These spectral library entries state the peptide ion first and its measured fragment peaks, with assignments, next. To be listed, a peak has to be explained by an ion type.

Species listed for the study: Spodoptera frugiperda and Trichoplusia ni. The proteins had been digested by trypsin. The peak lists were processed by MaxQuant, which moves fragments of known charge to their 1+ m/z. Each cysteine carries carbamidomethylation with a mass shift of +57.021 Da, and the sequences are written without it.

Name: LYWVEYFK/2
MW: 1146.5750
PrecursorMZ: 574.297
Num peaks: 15
120.081 36 Imm-F
129.102 27 y1-H2O+
130.086 15 y1-NH3+
136.076 100 Imm-Y
147.113 36 y1+
159.092 25 Imm-W
249.160 50 a2+
277.154 12 b2+
294.181 32 y2+
392.179 6 int. VEY
415.197 6 int. WVE
457.245 14 y3+
586.285 9 y4+
685.354 14 y5+
871.434 18 y6+
Match confidence: 99%

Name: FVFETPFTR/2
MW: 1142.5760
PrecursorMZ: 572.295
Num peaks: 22
120.081 100 Imm-F
158.092 3 y1-NH3+
175.119 16 y1+
217.134 3 int. PF-CO
219.149 63 a2+
245.128 3 int. PF
247.144 18 b2+
249.123 8 int. FT
259.141 3 y2-NH3+
260.648 3 y4++
276.166 2 y2+
277.118 11 int. FE
346.176 3 int. TPF
503.260 8 y4-NH3+
520.288 21 y4+
621.336 26 y5+
732.368 4 y6-H2O+
750.379 17 y6+
879.435 2 y7-H2O+
880.426 2 y7-NH3+
897.446 59 y7+
996.508 4 y8+
Match confidence: 99%

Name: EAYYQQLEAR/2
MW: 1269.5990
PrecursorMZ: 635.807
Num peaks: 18
136.076 100 Imm-Y
158.092 4 y1-NH3+
173.092 14 a2+
175.119 18 y1+
183.076 7 b2-H2O+
201.087 16 b2+
242.150 4 int. QL
246.156 19 y2+
292.130 7 int. YQ
346.139 3 b3-H2O+
364.150 4 b3+
375.198 8 y3+
488.280 11 y4+
616.341 18 y5+
726.387 7 y6-H2O+
727.374 12 y6-NH3+
744.399 24 y6+
907.461 9 y7+
Match confidence: 99%

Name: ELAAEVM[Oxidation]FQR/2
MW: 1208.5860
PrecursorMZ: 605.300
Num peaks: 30
115.087 13 int. AA-CO
120.081 40 Imm-F
143.082 13 int. AA
173.092 5 int. AE-CO
175.119 30 y1+
201.087 16 int. AE
201.123 35 int. EV-CO
215.139 100 a2+
225.123 14 b2-H2O+
229.116 5 int. EV
243.134 29 b2+
272.124 11 int. AAE
286.152 7 y2-NH3+
296.160 33 b3-H2O+
303.178 7 y2+
314.168 14 b3+
367.198 8 b4-H2O+
433.220 7 y3-NH3+
450.246 20 y3+
533.284 20 y4-CH4SO+
597.281 21 y4+
632.351 37 y5-CH4SO+
696.350 28 y5+
761.393 38 y6-CH4SO+
807.377 5 y6-H2O+
825.391 22 y6+
832.431 41 y7-CH4SO+
896.427 18 y7+
903.468 55 y8-CH4SO+
967.467 21 y8+
Match confidence: 99%